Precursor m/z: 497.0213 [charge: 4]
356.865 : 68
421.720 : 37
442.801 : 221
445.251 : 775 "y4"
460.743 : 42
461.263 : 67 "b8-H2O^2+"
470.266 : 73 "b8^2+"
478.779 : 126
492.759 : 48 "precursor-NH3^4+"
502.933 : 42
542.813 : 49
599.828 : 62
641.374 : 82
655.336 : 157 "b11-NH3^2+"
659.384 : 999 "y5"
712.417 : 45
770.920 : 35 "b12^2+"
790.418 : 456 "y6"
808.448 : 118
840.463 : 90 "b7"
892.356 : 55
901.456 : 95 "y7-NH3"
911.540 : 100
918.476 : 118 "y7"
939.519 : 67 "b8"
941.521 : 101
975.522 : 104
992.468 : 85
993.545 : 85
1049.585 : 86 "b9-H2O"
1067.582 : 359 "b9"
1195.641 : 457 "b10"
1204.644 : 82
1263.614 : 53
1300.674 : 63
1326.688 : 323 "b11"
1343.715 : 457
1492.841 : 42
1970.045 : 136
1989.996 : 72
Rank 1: RKPDTIEVQQMK[+86.0368]AQAR
Confidence in the match: 0.40
Alternatives: another sequence or form (0.60)
Neutral mass: 1984.056 Da

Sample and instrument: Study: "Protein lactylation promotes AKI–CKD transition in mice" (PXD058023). The sample material stems from Mus musculus. Sample conditions: material: kidney. Digestion protease: trypsin. Spectrometer: timsTOF Pro. These are deconvoluted peaks, so an ion of higher charge, the precursor included, can appear at its 1+ m/z.